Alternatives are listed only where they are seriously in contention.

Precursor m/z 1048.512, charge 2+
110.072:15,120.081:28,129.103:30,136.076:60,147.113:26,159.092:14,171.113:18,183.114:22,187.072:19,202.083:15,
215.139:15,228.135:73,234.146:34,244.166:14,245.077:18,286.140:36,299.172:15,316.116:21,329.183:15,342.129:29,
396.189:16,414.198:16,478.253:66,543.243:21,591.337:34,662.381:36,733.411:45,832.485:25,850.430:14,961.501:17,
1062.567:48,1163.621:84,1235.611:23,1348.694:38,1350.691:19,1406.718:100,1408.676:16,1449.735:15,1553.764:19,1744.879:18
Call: GAVADEFGWTTEVAALTE[Methyl]SK
Confidence: 90%
Not ruled out: none
Modified residues: methylation on E18 | Elemental formula: C93H142N22O33 | Explained intensity: 71% | Bonds covered: 14 of 19 | Protein: Branched-chain-amino-acid aminotransferase 2 (ilvK, P39576) | Position in protein: 344-363 | Observed mass: 2095.009 Da
Fragment matches:
110.072:15 (unassigned),120.081:28 (F immonium),129.103:30 (y1-18),136.076:60 (unassigned),147.113:26 (y1),159.092:14 (W immonium),171.113:18 (internal-AV),183.114:22 (unassigned),187.072:19 (internal-AD),202.083:15 (unassigned),
215.139:15 (internal-LT),228.135:73 (b3),234.146:34 (y2),244.166:14 (unassigned),245.077:18 (internal-DE),286.140:36 (internal-VAD),299.172:15 (b4),316.116:21 (internal-ADE),329.183:15 (unassigned),342.129:29 (unassigned),
396.189:16 (b5-18),414.198:16 (b5),478.253:66 (y4),543.243:21 (b6),591.337:34 (y5),662.381:36 (y6),733.411:45 (y7),832.485:25 (y8),850.430:14 (unassigned),961.501:17 (unassigned),
1062.567:48 (y10),1163.621:84 (y11),1235.611:23 (unassigned),1348.694:38 (unassigned),1350.691:19 (unassigned),1406.718:100 (y13),1408.676:16 (unassigned),1449.735:15 (unassigned),1553.764:19 (unassigned),1744.879:18 (unassigned)

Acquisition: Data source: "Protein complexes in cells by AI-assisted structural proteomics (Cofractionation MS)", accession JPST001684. The sample material stems from Bacillus subtilis subsp. subtilis str. 168. Digestion was done with trypsin. MS/MS acquired on Q Exactive.